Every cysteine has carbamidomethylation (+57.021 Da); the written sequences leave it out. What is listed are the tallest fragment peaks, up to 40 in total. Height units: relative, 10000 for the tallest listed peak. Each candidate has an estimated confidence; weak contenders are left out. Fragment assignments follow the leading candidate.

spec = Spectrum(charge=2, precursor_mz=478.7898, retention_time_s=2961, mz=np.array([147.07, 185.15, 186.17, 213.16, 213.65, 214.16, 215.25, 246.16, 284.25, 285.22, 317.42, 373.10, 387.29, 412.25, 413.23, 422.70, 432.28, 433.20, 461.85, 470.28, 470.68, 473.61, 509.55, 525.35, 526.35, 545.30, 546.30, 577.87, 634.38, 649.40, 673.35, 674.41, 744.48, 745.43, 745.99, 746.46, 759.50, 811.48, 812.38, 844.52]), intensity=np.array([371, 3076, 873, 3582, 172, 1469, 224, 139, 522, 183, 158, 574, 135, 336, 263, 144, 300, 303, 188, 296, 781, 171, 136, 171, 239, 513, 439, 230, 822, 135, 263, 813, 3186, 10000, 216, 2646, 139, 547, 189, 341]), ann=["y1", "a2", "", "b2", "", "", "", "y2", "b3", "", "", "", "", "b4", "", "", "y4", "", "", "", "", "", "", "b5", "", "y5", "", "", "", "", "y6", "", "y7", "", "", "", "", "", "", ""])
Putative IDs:
  LVAQIDAVK: 0.99
Modifications: none; Formula: C43H77N11O13; Monoisotopic mass: 955.5702 Da; Bond coverage: 6 of 8; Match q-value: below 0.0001; Protein match: Mitochondrial-processing peptidase subunit alpha (AB1Y20_007074, A0AB34J273); Order taken from the database: L1-V2, D6-A7

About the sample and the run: Species of origin: Prymnesium parvum. The sample: strain: 12B1; material: lyophilized cell pellet; extract: tryptic peptides (urea/SDS lysate). The proteins were cleaved with trypsin. Spectra were recorded on Orbitrap Fusion using CID fragmentation. Fragment tolerance: 0.5 m/z.